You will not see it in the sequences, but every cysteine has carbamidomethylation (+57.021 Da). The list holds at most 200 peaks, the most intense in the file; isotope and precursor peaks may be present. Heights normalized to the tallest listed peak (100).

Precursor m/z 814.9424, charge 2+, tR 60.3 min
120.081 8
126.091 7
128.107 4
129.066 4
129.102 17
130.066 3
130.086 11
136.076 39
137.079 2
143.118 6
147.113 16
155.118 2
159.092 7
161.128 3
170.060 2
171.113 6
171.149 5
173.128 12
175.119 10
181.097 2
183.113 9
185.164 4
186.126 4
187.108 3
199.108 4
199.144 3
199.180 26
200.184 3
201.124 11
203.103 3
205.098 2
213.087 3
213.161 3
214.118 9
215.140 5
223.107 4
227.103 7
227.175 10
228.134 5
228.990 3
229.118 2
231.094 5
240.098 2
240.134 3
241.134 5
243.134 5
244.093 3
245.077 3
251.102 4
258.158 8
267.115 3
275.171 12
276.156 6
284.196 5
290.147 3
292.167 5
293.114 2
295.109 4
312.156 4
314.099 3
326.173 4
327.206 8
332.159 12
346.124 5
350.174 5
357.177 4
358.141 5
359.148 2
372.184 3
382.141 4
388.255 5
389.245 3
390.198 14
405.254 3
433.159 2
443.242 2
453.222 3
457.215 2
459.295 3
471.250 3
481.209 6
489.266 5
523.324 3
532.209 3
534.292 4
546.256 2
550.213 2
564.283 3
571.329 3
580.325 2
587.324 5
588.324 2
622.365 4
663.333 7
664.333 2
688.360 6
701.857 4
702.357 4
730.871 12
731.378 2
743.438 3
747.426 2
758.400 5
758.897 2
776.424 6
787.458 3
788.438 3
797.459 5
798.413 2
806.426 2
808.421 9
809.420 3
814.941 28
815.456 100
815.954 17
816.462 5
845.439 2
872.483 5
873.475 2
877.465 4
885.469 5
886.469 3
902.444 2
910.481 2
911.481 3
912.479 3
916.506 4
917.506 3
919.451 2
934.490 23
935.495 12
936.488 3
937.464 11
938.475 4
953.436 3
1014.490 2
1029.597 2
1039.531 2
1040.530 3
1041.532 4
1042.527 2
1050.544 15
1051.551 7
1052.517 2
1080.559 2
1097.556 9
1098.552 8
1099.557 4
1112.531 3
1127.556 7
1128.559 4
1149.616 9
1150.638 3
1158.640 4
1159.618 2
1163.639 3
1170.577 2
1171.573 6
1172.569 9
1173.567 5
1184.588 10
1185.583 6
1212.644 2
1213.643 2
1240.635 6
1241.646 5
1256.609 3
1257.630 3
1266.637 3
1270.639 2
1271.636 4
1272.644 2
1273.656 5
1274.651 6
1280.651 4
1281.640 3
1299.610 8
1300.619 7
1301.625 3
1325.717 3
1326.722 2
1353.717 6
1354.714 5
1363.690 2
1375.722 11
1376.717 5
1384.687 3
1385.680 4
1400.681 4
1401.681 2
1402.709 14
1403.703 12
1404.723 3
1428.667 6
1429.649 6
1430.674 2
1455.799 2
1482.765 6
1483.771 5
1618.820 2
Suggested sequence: LIEDELERELLEK 99%
Modified residues: none | Formula: C71H121N17O26 | Share of listed intensity explained: 22% | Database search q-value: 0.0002
Peak labels: {"814.941": "precursor++", "199.180": "a(2)", "129.102": "y(1)-H2O", "147.113": "y(1)", "1402.709": "y(11)", "1403.703": "y(11) isotope", "130.086": "y(1)-NH3", "227.175": "b(2)", "1127.556": "b(9)", "276.156": "y(2)", "1240.635": "b(10)", "1353.717": "b(11)", "1274.651": "y(10) isotope", "1482.765": "b(12)", "1354.714": "b(11) isotope", "1483.771": "b(12) isotope", "1273.656": "y(10)", "758.400": "y(12)++", "1241.646": "b(10) isotope", "701.857": "y(11)++", "702.357": "y(11)++ isotope", "1128.559": "b(9) isotope", "916.506": "y(7)", "1385.680": "y(11)-NH3", "1099.557": "a(9)", "1158.640": "y(9)", "1384.687": "y(11)-H2O", "389.245": "y(3)", "787.458": "y(6)", "564.283": "b(9)++", "917.506": "y(7) isotope", "471.250": "b(4)", "200.184": "a(2) isotope", "1029.597": "y(8)", "806.426": "precursor-NH3++", "1212.644": "a(10)", "1213.643": "a(10) isotope", "758.897": "y(12)++ isotope"}

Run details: Experimental condition: organism: Metallosphaera javensis; material: whole cells; treatment: none (host monoculture). The digestion used trypsin. The mass spectrometer used was Orbitrap Exploris 480, with HCD as the fragmentation method.